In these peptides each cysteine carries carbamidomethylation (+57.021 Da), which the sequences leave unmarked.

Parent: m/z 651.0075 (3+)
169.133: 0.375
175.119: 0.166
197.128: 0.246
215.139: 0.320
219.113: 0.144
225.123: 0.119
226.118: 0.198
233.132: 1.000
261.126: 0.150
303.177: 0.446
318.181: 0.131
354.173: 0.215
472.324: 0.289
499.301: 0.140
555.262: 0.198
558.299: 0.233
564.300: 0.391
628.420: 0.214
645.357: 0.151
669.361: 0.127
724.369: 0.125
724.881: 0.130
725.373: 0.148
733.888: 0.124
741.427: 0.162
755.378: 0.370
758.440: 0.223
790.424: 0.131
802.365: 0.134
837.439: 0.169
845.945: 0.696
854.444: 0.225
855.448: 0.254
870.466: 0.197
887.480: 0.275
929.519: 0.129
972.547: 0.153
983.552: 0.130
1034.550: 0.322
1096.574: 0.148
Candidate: M[+15.9949]LPQQLQELVSLHDQR (prob. 0.99)
Calculated mass: 1949.9993 Da
Cleavages seen: 8 of 15
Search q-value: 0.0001
Neutral mass: 1950.001 Da
Ions assigned:
| m/z | ion |
|---|---|
| 175.119 | y1 |
| 303.177 | y2 |
| 555.262 | y4 |
| 755.378 | y6 |
| 854.444 | y7 |
| 1096.574 | y9 |
| 669.361 | y11 2+ |
| 845.945 | y14 2+ |
| 564.300 | y14 3+ |
| 261.126 | b2 |
| 724.881 | y12-NH3 2+ |
| 197.128 | b2-CH4SO |
| 233.132 | a2 |
| 226.118 | int PQ |

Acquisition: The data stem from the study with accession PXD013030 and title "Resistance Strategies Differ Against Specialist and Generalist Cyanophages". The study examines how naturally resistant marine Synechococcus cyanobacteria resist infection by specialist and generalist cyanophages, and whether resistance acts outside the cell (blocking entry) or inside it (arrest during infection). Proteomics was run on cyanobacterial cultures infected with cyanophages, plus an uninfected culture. Experimental condition: organism: Synechococcus; treatment: cyanophage infection. Proteolysis: trypsin. Setup: Q Exactive, HCD.